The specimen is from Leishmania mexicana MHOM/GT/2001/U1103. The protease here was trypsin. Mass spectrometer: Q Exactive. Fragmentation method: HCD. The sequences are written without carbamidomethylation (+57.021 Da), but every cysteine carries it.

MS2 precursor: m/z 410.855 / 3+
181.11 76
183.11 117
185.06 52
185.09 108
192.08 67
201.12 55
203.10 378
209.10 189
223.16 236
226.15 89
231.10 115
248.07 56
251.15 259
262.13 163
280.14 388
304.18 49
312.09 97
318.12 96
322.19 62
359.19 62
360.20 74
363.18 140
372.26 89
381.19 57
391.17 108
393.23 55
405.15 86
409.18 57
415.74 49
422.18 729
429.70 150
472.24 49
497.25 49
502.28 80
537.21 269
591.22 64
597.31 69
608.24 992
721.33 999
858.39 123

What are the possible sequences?
- TEAAHLADSCR (confidence 99%)

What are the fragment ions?
422.18 (y3), 537.21 (y4), 608.24 (y5), 721.33 (y6), 858.39 (y7), 429.70 (y7(2+)), 231.10 (b2), 318.12 (y2-17), 405.15 (y3-17), 591.22 (y5-17), 203.10 (a2), 181.11 (int(AH-28)), 209.10 (int(AH)), 223.16 (int(HL-28)), 248.07 (int(SC)), 251.15 (int(HL)), 280.14 (int(AAH)), 322.19 (int(AHL)), 393.23 (int(AAHL)), 409.18 (int(EAAH))